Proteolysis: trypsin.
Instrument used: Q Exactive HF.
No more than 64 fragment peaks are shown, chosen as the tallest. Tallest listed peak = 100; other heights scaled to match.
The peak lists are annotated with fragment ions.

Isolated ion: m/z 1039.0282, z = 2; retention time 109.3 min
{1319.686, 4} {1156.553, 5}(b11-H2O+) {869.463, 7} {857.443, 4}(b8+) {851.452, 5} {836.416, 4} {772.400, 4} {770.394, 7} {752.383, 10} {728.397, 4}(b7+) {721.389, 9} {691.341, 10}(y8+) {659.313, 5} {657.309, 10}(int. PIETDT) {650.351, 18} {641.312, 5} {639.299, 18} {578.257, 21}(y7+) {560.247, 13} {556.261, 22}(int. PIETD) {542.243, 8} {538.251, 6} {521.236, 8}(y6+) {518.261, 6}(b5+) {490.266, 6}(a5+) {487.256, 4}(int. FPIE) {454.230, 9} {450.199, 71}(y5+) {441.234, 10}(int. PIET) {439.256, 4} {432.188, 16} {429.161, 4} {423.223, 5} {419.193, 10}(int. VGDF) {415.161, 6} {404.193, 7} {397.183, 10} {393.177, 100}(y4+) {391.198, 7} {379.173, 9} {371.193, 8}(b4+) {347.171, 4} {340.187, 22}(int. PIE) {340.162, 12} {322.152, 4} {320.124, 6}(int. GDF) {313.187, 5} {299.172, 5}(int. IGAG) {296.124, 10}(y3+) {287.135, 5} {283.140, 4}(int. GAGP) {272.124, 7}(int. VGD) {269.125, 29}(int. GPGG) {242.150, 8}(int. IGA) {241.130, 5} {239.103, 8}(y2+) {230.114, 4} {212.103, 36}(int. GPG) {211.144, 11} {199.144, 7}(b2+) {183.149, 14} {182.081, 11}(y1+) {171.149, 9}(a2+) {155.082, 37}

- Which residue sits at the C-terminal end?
  Tyrosine (Y).

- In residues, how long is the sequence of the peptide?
  The peptide has 21 residues.

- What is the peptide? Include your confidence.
    VVGDFPIETDTIVIGAGPGGY (confident)

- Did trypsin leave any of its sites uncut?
  No missed cleavages.

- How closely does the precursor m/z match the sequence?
  Expected m/z 1039.0280; deviation +0.1 ppm.